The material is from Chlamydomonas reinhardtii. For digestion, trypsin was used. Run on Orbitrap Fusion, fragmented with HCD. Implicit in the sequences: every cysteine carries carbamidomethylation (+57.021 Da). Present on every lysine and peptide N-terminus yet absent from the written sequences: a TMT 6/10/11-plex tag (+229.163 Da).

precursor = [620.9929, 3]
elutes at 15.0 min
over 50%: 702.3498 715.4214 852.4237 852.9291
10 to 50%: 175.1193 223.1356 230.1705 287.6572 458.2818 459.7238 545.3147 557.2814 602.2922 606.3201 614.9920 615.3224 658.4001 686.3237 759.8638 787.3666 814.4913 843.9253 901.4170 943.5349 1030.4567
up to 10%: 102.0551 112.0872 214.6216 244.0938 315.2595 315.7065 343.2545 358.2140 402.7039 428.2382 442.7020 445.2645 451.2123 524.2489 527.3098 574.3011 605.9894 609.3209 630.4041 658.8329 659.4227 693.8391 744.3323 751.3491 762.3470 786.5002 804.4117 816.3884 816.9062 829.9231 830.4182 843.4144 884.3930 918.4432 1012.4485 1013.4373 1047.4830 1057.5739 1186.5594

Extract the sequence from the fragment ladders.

Charge 3+ and m/z 620.9929 put the neutral mass of the precursor at 1859.957 Da.

The y ladder begins at 19.018 (water plus a proton) and is read from the C-terminus:
y1 175.1193: +156.1015 = R
y3 445.2645: +270.1452 = a gap, perhaps N + R
y4 574.3011: +129.0366 = E
y(n) 918.4432: +344.1421 = a gap, not read here
y(n) 1047.4830: +129.0398 = E
From: last y ion; to: whole peptide (MH+); difference: 813.48 = a gap, not read here

b ladder, starting at 1.007 for a proton, read from the N-terminus:
b1 343.2545: +342.2472 = L/I with the terminal +229.16
b2 458.2818: +115.0273 = D
b3 545.3147: +87.0329 = S
b4 658.4001: +113.0854 = L/I
b5 715.4214: +57.0213 = G
b6 814.4913: +99.0699 = V
b7 943.5349: +129.0436 = E
b8 1057.5739: +114.0390 = N

Between the cleavages of b 1057.5739 and y 574.3011, by the precursor mass: 230.10 = a gap, perhaps E + T, or M + V

Together the steps give LDSLGVEN{230.10}E{270.1452}R, with each open stretch written as its mass. L stands for leucine or isoleucine, which have the same mass.

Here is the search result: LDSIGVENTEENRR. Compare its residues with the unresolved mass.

The gap of 230.10 is TE, calculated 230.090.
The gap of 270.1452 is NR, calculated 270.144.
Whole peptide: calculated 1859.954 Da, measured 1859.957.

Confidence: almost certain
Assignments:
102.0551  imm. E
112.0872  imm. R-NH3
175.1193  y1
214.6216  y3-NH3++
223.1356  y3++
230.1705  intact tag
244.0938  EN internal
287.6572  y4++
315.2595  a1
343.2545  b1
402.7039  y6++
428.2382  y3-NH3
445.2645  y3
451.2123  y7-NH3++
458.2818  b2
459.7238  y7++
524.2489  y8++
527.3098  b3-H2O
545.3147  b3
557.2814  y4-NH3
574.3011  y4
602.2922  y10++
614.9920  precursor-H2O+++
615.3224  precursor-NH3+++
630.4041  a4
658.4001  b4
658.8329  y11++
686.3237  y5-NH3
693.8391  y12-NH3++
702.3498  y12++
715.4214  b5
751.3491  y13-NH3++
759.8638  y13++
786.5002  a6
787.3666  y6-NH3
814.4913  b6
843.9253  b13++
901.4170  y7-NH3
918.4432  y7
943.5349  b7
1030.4567  y8-NH3
1047.4830  y8
1057.5739  b8
1186.5594  y10-NH3